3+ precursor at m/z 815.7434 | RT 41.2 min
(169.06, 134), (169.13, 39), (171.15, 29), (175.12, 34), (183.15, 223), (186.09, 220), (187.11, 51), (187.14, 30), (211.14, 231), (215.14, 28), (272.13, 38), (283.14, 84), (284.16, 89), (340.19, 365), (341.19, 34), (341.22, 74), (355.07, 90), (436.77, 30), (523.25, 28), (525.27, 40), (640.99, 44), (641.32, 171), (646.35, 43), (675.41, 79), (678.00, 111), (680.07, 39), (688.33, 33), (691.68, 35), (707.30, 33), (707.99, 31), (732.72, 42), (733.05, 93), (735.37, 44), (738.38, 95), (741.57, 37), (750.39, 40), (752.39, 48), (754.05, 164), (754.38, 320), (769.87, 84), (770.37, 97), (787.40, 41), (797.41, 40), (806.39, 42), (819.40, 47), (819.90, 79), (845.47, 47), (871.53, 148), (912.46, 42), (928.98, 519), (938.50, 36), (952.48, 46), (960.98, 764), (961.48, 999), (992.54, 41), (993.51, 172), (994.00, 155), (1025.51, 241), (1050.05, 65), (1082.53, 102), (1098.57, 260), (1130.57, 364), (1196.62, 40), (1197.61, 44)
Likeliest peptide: GQPLEPK(cm)VYTM(ox)GPPREELSSR, unlikely
Neutral mass: 2444.208 Da
Peak assignments: 169.06 [b2-17]; 175.12 [y1]; 186.09 [b2]; 283.14 [b3]; 340.19 [internal PLE]; 525.27 [b5]; 688.33 [b12(2+)]; 754.05 [y19(3+)]; 754.38 [y19(3+) isotope]; 769.87 [y13(2+)]; 770.37 [y13(2+) isotope]; 819.40 [y14(2+)]; 819.90 [y14(2+) isotope]; 912.46 [y15(2+)]; 928.98 [y16-64(2+)]; 952.48 [y16-17(2+)]; 960.98 [y16(2+)]; 961.48 [y16(2+) isotope]; 1025.51 [y17(2+)]; 1098.57 [y19-64(2+)]; 1130.57 [y19(2+)]

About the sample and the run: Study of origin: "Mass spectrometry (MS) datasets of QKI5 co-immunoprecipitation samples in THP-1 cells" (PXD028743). Species of origin: Homo sapiens. Recorded for this sample: strain: THP-1; material: nuclear lysate; treatment: anti-QKI5 immunoprecipitation. The proteins were cleaved with trypsin. Recorded with HCD fragmentation (instrument: Q Exactive).